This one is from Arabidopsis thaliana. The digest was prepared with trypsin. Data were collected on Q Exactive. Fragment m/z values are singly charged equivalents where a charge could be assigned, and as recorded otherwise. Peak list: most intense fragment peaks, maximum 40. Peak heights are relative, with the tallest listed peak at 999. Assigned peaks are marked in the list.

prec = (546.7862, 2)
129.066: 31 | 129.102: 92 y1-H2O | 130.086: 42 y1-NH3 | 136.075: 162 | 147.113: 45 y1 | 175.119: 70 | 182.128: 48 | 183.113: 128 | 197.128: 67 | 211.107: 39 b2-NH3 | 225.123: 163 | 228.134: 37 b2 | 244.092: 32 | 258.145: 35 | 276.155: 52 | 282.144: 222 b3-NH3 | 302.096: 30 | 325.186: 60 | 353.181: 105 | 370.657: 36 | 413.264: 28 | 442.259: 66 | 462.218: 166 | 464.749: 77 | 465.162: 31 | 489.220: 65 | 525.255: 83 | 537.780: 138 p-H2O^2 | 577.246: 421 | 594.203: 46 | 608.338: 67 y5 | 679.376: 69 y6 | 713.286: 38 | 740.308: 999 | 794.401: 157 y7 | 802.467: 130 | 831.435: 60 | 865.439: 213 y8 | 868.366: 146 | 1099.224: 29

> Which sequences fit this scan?
QVADAFNTVK
Probability correct: 0.99

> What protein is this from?
Structural maintenance of chromosomes protein 1 (SMC1, Q6Q1P4), residues 1031 to 1040; the same sequence is also encoded elsewhere (other genes: 3).